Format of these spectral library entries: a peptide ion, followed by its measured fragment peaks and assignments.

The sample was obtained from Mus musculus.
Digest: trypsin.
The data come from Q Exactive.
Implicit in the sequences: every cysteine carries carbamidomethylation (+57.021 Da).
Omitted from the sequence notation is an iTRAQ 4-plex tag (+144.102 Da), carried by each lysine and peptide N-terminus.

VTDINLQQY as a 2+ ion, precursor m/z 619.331
101.071 10 imm(Q)
110.071 5
120.081 9
129.066 4
136.076 28 imm(Y)
145.109 18 whole tag
159.092 6
165.055 5
175.119 14
182.081 18 y1
183.113 7
188.150 5
200.139 3 internal IN-28
228.134 5 internal IN
228.183 4
239.114 8
240.098 11
242.150 6 internal LQ
244.177 10 b1
247.108 18
257.124 5 internal QQ
260.136 11
291.215 28
292.129 40 y2-18
293.113 30 y2-17
310.140 5 y2
345.226 5 b2
345.705 9
347.168 7
362.253 3
378.248 4
386.762 4
388.268 7
403.161 4
404.145 6
404.298 9
420.188 5 y3-18
438.285 4
442.243 4 b3-18
456.254 3
459.249 4
460.252 100 b3
505.253 11
505.346 5
533.248 12
545.342 5 a4
573.337 48 b4
592.379 20
642.358 4
646.332 3
659.385 7 a5
669.369 3 b5-18
686.382 6
687.380 98 b5
690.407 3
705.462 9
772.471 3 a6
800.464 22 b6
817.491 3
917.466 4
928.526 4 b7
1092.541 4
1093.603 7
1094.576 3
P(correct): 0.99